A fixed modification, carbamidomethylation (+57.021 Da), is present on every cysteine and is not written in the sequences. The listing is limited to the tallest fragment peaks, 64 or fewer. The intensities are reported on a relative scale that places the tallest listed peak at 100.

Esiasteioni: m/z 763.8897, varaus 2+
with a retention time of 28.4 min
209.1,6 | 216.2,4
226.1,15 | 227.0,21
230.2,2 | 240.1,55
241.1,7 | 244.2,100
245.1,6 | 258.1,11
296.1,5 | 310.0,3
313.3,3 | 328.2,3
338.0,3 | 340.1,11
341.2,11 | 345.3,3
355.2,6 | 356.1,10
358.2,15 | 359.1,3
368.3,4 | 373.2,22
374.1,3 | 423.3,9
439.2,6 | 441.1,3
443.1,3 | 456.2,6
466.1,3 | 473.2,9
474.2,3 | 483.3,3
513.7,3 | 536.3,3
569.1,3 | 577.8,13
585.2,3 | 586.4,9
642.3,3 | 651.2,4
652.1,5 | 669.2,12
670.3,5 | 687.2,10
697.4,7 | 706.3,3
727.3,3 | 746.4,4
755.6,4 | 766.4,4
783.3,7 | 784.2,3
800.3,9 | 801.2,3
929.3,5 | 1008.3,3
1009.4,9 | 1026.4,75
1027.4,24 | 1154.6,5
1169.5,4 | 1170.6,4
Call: DQEKPELTLDNPK
Certainty: 99%
Molecular formula: C65H107N17O25
Calculated mass: 1525.7624 Da
Mass error: +1.6 ppm
Intensity explained: 61%
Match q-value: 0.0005
From protein: Bacillopeptidase F (bpr, P16397)
Position in protein: 1240-1252
Species: Bacillus subtilis
Peptide ends: one end was not made by the enzyme
Order not shown by the fragments: D1-E3, P5-E6, N11-K13
What each peak is: y2 or b2 244.2 | y9 1026.4 | y9 13C 1027.4 | b3 373.2 | b2-NH3 227.0 | b2-H2O or y2-H2O 226.1 | y3 358.2 | y10^2+ 577.8 | y3-H2O 340.1 | y6 687.2 | b3-NH3 356.1 | y9-NH3 1009.4 | y5 586.4 | y4 473.2 | y7 800.3 | y10 1154.6 | b10 1169.5 | y9^2+ 513.7 | y4 13C 474.2 | y7 13C 801.2 | b4-H2O 483.3 | b6 727.3 | y3 13C 359.1 | b3 13C 374.1

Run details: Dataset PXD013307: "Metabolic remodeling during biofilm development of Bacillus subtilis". Species sampled: Bacillus subtilis subsp. subtilis NCIB 3610 = ATCC 6051 = DSM 10. Recorded for this sample: strain: NCIB 3610; material: pellicle biofilm cells; time: 32 h. The protease used was trypsin. Fragmentation | HCD. MS2 resolution: low (0.5 m/z tolerance).